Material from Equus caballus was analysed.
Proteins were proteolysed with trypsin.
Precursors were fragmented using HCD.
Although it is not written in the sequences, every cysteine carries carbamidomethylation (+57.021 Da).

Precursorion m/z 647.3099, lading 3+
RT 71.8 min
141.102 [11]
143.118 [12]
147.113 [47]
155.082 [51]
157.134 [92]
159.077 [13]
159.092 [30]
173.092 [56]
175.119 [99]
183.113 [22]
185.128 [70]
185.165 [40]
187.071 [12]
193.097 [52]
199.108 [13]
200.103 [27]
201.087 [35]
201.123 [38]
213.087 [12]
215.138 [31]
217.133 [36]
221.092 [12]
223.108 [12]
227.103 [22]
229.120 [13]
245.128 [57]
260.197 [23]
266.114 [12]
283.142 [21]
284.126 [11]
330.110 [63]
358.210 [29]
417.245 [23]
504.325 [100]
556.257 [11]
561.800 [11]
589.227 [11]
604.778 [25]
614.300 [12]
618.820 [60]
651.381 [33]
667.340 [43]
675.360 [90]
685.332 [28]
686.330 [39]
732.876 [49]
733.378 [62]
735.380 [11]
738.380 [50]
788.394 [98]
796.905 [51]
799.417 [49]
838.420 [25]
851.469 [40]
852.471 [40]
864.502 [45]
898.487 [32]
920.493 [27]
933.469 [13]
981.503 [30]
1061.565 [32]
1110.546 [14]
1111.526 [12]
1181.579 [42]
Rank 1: EAM(+15.99)QDLNDRLASYLER
ID confidence: 99%
Other possibilities: none in contention
Modifications: oxidation on M3; Chemical formula: C80H130N24O30S; Theoretical neutral mass: 1938.9105 Da; Precursor error: -1.4 ppm; Intensity explained: 39%; Residues whose order the peaks leave open: E1-A2, D8-R9, S12-Y13, L14-E15
Fragment matches:
| m/z | ion |
|---|---|
| 175.119 | y1 |
| 417.245 | y3 |
| 667.340 | y5 |
| 738.380 | y6 |
| 851.469 | y7 |
| 561.800 | y9^2 |
| 618.820 | y10^2 |
| 675.360 | y11^2 |
| 732.876 | y12^2 |
| 796.905 | y13^2 |
| 201.087 | b2 |
| 788.394 | y13-NH3^2 |
| 284.126 | b3-CH4SO |
| 330.110 | b3-H2O |
| 173.092 | a2 |
| 733.378 | y12^2 M+1 |
| 852.471 | y7 M+1 |